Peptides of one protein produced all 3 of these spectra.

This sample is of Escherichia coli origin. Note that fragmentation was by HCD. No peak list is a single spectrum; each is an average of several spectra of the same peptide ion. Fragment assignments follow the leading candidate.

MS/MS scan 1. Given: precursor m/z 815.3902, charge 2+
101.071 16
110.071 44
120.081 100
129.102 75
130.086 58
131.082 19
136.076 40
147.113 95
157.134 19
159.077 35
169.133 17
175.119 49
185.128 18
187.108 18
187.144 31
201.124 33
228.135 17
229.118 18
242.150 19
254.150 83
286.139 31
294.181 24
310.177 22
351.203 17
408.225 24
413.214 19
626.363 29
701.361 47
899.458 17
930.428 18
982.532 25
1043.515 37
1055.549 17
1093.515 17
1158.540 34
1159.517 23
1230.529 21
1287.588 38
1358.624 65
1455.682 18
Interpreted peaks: 147.11 -> y_1, 294.18 -> y_2, 351.20 -> y_3, 408.23 -> y_4, 930.43 -> y_9, 1043.52 -> y_10, 1158.54 -> y_11, 1287.59 -> y_12, 1358.62 -> y_13, 159.08 -> b_2, 129.10 -> y_1-H2O, 130.09 -> y_1-NH3, 254.15 -> b_3-H2O, 131.08 -> a_2, 157.13 -> internal IA-CO, 185.13 -> internal IA, 201.12 -> internal DL-CO, 228.14 -> internal LN, 229.12 -> internal DL, 120.08 -> imm. F
Best hit: GTIAEDLNDGLTGGFK, carrying a sodium ion in place of a proton (+21.982 Da) at an undetermined site
P(correct): 99%
Close rivals: -

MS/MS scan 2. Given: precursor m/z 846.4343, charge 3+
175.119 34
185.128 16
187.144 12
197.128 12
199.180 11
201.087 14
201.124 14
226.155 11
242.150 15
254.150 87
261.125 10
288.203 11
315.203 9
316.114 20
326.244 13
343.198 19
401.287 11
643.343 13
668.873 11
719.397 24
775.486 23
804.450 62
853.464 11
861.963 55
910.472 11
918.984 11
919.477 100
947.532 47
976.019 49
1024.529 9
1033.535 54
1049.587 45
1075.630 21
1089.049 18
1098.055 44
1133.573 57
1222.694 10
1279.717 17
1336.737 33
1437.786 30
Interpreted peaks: 175.12 -> y_1, 288.20 -> y_2, 401.29 -> y_3, 775.49 -> y_6, 947.53 -> y_8, 1075.63 -> y_9, 1222.69 -> y_10, 1279.72 -> y_11, 1336.74 -> y_12, 668.87 -> y_12 2+, 1437.79 -> y_13, 719.40 -> y_13 2+, 804.45 -> y_15 2+, 861.96 -> y_16 2+, 919.48 -> y_17 2+, 976.02 -> y_18 2+, 1033.54 -> y_19 2+, 1098.06 -> y_20 2+, 1133.57 -> y_21 2+, 343.20 -> b_4, 910.47 -> y_17-H2O 2+, 1024.53 -> y_19-H2O 2+, 1089.05 -> y_20-H2O 2+, 254.15 -> b_3-H2O, 315.20 -> a_4, 185.13 -> internal IA, 201.09 -> internal AE, 316.11 -> internal AED
Best hit: GTIAEDLN[Deamidated]DGLTGGFKGDNFLLIR
P(correct): 99%
Close rivals: -

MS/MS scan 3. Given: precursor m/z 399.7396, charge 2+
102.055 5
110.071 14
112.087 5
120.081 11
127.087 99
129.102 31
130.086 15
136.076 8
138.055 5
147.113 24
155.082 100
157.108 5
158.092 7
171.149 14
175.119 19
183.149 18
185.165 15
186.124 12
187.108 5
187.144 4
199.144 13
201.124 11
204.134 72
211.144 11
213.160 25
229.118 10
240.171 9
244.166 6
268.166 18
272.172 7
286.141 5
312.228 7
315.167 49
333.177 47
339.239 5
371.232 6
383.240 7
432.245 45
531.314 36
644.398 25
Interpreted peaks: 147.11 -> y_1, 204.13 -> y_2, 333.18 -> y_3, 432.25 -> y_4, 531.31 -> y_5, 644.40 -> y_6, 371.23 -> y_7 2+, 155.08 -> b_2, 268.17 -> b_3, 129.10 -> y_1-H2O, 130.09 -> y_1-NH3, 186.12 -> y_2-H2O, 187.11 -> y_2-NH3, 315.17 -> y_3-H2O, 127.09 -> a_2, 240.17 -> a_3, 171.15 -> internal VV-CO, 183.15 -> internal PL-CO, 185.17 -> internal LV-CO, 199.14 -> internal VV, 201.12 -> internal VE-CO, 211.14 -> internal PL, 213.16 -> internal LV, 229.12 -> internal VE, 286.14 -> internal VEG, 312.23 -> internal LVV, 102.06 -> imm. E
Best hit: GPLVVEGK
P(correct): 99%
Close rivals: -

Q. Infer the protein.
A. Sulfite reductase [NADPH] hemoprotein beta-component (cysI, P17846).

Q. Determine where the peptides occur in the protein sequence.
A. GPLVVEGK (7-14), GTIAEDLNDGLTGGFK (30-45), GTIAEDLNDGLTGGFKGDNFLLIR (30-53).

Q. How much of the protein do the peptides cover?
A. The peptides include 32 of the 570 residues of the protein (6%).